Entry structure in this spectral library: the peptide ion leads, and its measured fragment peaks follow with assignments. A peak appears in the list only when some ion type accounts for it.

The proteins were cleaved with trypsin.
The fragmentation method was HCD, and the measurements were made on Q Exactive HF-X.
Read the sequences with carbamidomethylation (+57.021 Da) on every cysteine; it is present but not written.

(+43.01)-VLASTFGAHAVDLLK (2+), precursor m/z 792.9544
115.0884 18 a1
120.0824 11 F immonium
129.1047 13 y1-H2O
130.0879 14 y1-NH3
143.0835 36 b1
147.1152 28 y1
199.1836 17 internal-LL-CO
227.1786 13 internal-LL
256.1691 100 b2
260.1997 11 y2
327.2077 52 b3
373.2859 13 y3
396.2337 11 b4-H2O
629.8502 16 y12²⁺
665.3688 21 y13²⁺
721.9165 22 y14²⁺
795.4867 14 y7
923.5477 33 y9
1070.6106 27 y10
1171.6552 19 y11
1212.6327 13 b12
1258.6947 30 y12
1329.7362 19 y13
Probability correct: 90%

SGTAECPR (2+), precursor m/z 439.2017
145.0630 21 b2
228.1006 23 b3-H2O
246.1119 21 b3
272.1761 24 y2
299.1379 14 b4-H2O
358.1674 24 y6-H2O²⁺
386.6796 58 y7-H2O²⁺
430.1962 22 prec-H2O²⁺
432.2083 52 y3
561.2524 100 y4
632.2901 96 y5
733.3411 18 y6
Probability correct: 99%